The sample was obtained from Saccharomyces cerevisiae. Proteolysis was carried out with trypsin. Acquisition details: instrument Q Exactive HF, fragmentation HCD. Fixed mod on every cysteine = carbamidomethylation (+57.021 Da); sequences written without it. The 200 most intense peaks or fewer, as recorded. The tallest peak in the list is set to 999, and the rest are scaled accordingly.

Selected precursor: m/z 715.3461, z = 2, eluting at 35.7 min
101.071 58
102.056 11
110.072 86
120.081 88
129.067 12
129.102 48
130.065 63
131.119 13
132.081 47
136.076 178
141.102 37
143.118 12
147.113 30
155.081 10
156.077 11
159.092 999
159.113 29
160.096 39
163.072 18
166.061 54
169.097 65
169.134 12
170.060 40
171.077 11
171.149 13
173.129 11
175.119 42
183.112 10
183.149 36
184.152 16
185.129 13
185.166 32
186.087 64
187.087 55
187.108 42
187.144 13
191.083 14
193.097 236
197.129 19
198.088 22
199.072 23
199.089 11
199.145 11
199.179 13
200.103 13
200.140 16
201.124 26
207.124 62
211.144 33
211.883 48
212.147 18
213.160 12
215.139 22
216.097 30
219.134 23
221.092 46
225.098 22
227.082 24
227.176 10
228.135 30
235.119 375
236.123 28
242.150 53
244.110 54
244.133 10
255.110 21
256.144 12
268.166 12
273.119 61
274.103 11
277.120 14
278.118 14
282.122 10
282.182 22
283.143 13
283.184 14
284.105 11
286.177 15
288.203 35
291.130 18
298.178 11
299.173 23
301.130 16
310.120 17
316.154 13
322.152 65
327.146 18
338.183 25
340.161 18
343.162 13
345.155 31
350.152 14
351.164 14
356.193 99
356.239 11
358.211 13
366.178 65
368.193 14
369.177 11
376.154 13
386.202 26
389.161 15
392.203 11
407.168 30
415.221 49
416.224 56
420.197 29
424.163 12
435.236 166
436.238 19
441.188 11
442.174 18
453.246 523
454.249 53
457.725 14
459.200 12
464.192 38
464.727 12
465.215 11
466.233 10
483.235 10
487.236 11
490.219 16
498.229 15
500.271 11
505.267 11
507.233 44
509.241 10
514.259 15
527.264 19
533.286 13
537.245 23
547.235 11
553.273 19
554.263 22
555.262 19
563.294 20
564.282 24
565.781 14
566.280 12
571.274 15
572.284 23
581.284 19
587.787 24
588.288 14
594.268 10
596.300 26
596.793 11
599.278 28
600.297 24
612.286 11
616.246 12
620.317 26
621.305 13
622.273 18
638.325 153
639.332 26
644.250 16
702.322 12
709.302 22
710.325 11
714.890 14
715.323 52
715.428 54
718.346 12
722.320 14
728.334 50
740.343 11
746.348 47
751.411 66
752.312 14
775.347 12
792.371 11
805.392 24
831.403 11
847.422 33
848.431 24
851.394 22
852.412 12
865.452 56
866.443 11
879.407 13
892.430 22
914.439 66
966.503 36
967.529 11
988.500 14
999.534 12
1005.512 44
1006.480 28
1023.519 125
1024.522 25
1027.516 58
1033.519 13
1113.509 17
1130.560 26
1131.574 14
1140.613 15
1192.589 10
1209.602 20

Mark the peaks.
219.134  y2+
356.193  y3+
453.246  y4+
638.325  y6+
751.411  y7+
865.452  y8+
966.503  y9+
1023.519  y10+
1209.602  y11+
221.092  b2+
407.168  b3+
464.192  b4+
792.371  b7+
201.124  y2-H2O+
338.183  y3-H2O+
435.236  y4-H2O+
563.294  y5-H2O+
564.282  y5-NH3+
620.317  y6-H2O+
621.305  y6-NH3+
1005.512  y10-H2O+
596.300  y11-H2O++
596.793  y11-NH3++
389.161  b3-H2O+
547.235  b5-H2O+
775.347  b7-NH3+
193.097  a2+
186.087  GQ internal
198.088  TN-H2O internal
200.140  NL-CO internal
207.124  PH-CO internal
216.097  TN internal
225.098  HS internal
228.135  NL internal
235.119  PH internal
244.110  WG internal
255.110  GTN-H2O internal
273.119  GTN internal
283.143  GQP internal
299.173  LGQ internal
322.152  PHS internal
327.146  WGT-H2O internal
345.155  WGT internal
350.152  YW internal
386.202  GTNL internal
420.197  GQPH internal
459.200  WGTN internal
101.071  immonium Q
110.072  immonium H
136.076  immonium Y
159.092  immonium W
160.096  immonium W isotope
236.123  PH internal isotope
436.238  y4-H2O+ isotope
454.249  y4+ isotope
639.332  y6+ isotope
1024.522  y10+ isotope

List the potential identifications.
1. GYWGTNLGQPHSL 99%

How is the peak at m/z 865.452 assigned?
m/z 865.452 corresponds to y8+, i.e. the last 8 residues (NLGQPHSL), charge 1+.